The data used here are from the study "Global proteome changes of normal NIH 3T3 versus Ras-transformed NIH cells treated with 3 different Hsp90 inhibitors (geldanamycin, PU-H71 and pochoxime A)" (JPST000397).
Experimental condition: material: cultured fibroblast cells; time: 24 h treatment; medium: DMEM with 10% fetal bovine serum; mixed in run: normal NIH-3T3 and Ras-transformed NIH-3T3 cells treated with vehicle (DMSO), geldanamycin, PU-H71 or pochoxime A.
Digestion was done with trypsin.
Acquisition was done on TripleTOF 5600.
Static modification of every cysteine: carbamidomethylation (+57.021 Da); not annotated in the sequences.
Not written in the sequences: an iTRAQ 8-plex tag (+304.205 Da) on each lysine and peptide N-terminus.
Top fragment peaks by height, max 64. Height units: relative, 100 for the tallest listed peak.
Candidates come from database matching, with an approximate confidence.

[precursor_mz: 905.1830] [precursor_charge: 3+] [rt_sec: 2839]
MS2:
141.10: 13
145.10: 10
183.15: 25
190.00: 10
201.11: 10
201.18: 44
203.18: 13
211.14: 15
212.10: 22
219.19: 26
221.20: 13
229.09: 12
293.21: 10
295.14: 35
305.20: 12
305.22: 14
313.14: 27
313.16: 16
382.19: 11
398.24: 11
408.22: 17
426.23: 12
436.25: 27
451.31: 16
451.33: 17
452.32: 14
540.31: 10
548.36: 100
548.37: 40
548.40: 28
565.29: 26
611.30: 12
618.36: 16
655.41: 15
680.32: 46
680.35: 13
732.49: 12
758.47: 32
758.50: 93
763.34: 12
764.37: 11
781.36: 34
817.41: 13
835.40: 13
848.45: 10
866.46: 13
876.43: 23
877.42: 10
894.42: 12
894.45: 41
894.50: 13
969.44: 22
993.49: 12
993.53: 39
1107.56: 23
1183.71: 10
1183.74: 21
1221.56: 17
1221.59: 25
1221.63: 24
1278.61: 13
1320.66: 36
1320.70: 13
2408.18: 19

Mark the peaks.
[(758.50, "y4"), (680.32, "b3"), (894.45, "b5"), (548.37, "y2"), (993.53, "b6"), (1320.66, "b9"), (781.36, "b4"), (436.25, "b1"), (565.29, "b2"), (1221.59, "b8"), (876.43, "b5-H2O"), (1107.56, "b7"), (1183.74, "y8"), (451.33, "y1"), (866.46, "a5"), (426.23, "LPNT internal"), (763.34, "b4-H2O")]

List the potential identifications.
MEDTLVNNVPLPNTLPLPK
ID confidence: near certain

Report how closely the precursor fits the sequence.
Calculated m/z: 905.1855; error: -2.7 ppm.

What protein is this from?
Protein PRRC2C (Prrc2c, Q3TLH4), residues 2160 to 2178.